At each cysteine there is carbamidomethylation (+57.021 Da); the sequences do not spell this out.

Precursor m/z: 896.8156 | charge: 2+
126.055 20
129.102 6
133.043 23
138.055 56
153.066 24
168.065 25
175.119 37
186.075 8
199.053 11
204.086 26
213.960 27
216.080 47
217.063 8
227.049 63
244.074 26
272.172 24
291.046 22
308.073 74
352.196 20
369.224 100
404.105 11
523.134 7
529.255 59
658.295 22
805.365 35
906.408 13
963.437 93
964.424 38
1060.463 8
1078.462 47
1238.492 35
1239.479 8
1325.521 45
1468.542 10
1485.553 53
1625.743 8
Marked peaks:
mz,ion
175.119,y1 +R
272.172,y2 +P
369.224,y3 +P
529.255,y4 +C
658.295,y5 +E
805.365,y6 +F
906.408,y7 +T
963.437,y8 +G
1078.462,y9 +D
1238.492,y10 +C
1325.521,y11 +S
1485.553,y12 +C
308.073,b2 +CM[+15.9949]
352.196,y3-NH3
244.074,b2-CH4SO
404.105,b3-CH4SO
133.043,a1
Assignment: CM[+15.9949]CSCDGTFECPPR
Posterior probability: 99%
Also possible: none
Elemental formula: C68H105N21O26S5; Explained intensity: 63%; Bond coverage: 12 of 13; Protein's organism: Dreissena polymorpha; Neutral mass: 1791.617 Da

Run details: Taxon: Dreissena polymorpha. Proteins were subjected to digestion with trypsin. Tandem mass spectra were obtained on Q Exactive HF.